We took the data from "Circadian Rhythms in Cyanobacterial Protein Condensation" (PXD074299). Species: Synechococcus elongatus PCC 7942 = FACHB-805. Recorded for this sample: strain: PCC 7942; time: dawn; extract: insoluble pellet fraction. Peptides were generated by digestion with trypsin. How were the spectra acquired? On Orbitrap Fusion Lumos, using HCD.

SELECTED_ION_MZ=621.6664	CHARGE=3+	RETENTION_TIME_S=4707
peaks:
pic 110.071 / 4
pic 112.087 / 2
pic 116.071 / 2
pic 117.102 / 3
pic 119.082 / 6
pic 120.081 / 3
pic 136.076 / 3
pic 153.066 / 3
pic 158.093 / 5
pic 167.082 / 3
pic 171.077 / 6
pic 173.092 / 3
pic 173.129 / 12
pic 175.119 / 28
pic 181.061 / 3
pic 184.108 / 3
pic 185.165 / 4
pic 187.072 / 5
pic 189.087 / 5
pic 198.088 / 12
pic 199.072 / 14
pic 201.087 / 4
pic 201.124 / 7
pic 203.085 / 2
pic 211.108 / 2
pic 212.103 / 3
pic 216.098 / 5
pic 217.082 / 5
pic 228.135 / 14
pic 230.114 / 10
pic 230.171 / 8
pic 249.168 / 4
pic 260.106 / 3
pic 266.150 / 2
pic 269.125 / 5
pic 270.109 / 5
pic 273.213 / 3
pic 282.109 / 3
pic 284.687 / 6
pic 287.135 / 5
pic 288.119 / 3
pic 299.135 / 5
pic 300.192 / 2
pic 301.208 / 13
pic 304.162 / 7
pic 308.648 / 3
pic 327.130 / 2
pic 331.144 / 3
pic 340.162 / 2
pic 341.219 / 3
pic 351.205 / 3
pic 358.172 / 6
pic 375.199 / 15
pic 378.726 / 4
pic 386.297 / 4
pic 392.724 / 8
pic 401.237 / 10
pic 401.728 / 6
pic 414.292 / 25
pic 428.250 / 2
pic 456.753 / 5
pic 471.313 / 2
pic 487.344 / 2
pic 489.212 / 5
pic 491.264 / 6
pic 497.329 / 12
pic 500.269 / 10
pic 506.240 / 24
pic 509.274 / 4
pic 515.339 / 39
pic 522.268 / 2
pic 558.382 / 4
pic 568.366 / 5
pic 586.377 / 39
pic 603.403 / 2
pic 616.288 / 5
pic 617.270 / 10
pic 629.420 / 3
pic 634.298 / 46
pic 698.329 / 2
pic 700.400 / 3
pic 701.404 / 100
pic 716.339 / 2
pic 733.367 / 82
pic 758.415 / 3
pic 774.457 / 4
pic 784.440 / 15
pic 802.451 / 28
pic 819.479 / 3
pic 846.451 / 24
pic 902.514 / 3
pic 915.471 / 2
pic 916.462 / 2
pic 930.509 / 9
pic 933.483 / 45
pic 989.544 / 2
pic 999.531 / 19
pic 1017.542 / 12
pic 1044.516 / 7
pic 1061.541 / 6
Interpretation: [TMT6plex]-ALTADTQSIVQMAER (prob. 99%)
Mods: a TMT 6/10/11-plex tag on the N-terminus | Formula: C75[13C]4H136N21[15N]O27S | Theoretical neutral mass: 1861.9771 Da | Bonds covered: 14 of 14 | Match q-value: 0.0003 | Organism: Synechococcus elongatus | Measured neutral mass: 1861.977 Da | Residues the ladder does not order: none
Peak labels:
- R-NH3 immonium, 112.087
- y1-NH3, 158.093
- internal TA, 173.092
- internal SI-CO, 173.129
- y1, 175.119
- internal AD, 187.072
- internal DT-CO, 189.087
- internal QS-H2O, 198.088
- internal DT-H2O, 199.072
- internal AE, 201.087
- internal SI, 201.124
- internal MA, 203.085
- internal TQ-H2O, 212.103
- internal QS, 216.098
- internal DT, 217.082
- internal VQ, 228.135
- internal TQ, 230.114
- intact tag, 230.171
- internal QM, 260.106
- internal TAD-H2O, 270.109
- a1, 273.213
- y2-NH3, 287.135
- internal TAD, 288.119
- internal SIV, 300.192
- b1, 301.208
- y2, 304.162
- y5-H2O++, 308.648
- internal QMA, 331.144
- internal IVQ, 341.219
- y3-NH3, 358.172
- y3, 375.199
- a2, 386.297
- b2, 414.292
- internal QSIV, 428.250
- a3, 487.344
- y4-NH3, 489.212
- b3-H2O, 497.329
- y4, 506.240
- b3, 515.339
- y9-H2O++, 522.268
- a4, 558.382
- b4-H2O, 568.366
- b4, 586.377
- y5-H2O, 616.288
- y5-NH3, 617.270
- y5, 634.298
- b5, 701.404
- y6-NH3, 716.339
- y6, 733.367
- a6, 774.457
- b6-H2O, 784.440
- b6, 802.451
- y7, 846.451
- a7, 902.514
- y8-H2O, 915.471
- y8-NH3, 916.462
- b7, 930.509
- y8, 933.483
- a8, 989.544
- b8-H2O, 999.531
- b8, 1017.542
- y9-NH3, 1044.516
- y9, 1061.541